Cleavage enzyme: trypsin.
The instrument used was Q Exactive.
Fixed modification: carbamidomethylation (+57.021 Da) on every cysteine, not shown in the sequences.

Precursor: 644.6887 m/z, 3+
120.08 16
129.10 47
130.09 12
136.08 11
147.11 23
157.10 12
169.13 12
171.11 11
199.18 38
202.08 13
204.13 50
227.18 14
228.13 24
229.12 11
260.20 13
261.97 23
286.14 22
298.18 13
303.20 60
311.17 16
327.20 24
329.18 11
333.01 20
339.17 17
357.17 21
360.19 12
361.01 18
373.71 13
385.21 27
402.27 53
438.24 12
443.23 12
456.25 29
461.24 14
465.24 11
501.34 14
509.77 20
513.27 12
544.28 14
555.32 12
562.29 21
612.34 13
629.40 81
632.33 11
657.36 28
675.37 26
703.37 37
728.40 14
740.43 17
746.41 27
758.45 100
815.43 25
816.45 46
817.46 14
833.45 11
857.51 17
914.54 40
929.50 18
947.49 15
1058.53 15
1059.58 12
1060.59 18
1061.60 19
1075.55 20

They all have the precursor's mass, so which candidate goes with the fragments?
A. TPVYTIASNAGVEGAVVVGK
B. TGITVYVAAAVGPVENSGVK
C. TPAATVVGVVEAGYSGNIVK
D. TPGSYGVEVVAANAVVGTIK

Answer: A, TPVYTIASNAGVEGAVVVGK. b and y ions that find a matching peak: 17 for A, 2 for B, 1 for C and 2 for D.

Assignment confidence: 98%
Ions assigned:
ion	m/z
y(8)	758.45
y(7)	629.40
y(3)	303.20
y(4)	402.27
y(2)	204.13
y(1)-18	129.10
y(10)	914.54
b(6)-18	657.36
b(7)	746.41
b(6)	675.37
b(8)-18	815.43
int(GAVV)	327.20
int(AGV)	228.13
y(1)	147.11
int(GVE)	286.14
b(5)	562.29
b(11)	1075.55
y(8)-18	740.43
y(9)	857.51
b(9)	947.49
b(11)-17	1058.53
b(4)	461.24
b(5)-18	544.28
b(7)-18	728.40
y(5)	501.34
int(SN)	202.08
b(3)	298.18
int(PVY)	360.19
y(1)-17	130.09
int(GV)	157.10
b(4)-18	443.23
a(2)	171.11
imm Y	136.08
int(VE)	229.12
b(8)	833.45